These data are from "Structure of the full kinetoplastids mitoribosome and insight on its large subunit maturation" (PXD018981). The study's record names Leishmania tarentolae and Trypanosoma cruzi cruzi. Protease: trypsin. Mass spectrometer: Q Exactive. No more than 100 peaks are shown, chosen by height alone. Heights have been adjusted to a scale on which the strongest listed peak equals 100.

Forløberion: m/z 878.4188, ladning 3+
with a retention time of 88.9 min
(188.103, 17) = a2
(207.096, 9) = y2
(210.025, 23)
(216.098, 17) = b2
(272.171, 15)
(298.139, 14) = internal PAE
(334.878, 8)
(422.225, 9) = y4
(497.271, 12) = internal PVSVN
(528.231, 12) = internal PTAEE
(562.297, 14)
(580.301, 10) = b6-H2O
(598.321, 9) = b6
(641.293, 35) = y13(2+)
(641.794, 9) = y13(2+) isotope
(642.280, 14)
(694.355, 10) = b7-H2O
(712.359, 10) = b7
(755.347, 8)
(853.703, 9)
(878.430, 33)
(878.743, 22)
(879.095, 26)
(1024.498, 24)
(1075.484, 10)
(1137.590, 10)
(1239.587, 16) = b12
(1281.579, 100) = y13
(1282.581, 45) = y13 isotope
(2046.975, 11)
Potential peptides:
1) NTPVSVNPTAEEIPAESESGTTSKTS (confidence 0.90)
Modifications: none | Theoretical neutral mass: 2632.2352 Da | Matched intensity: 60% | Backbone bonds with an ion: 7 of 25 | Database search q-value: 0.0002 | Species: Trypanosoma cruzi | Neutral mass: 2632.235 Da | Stretches of unproven order: N1-T2, P3-V6, P8-E12, P14-T22, S23-K24, T25-S26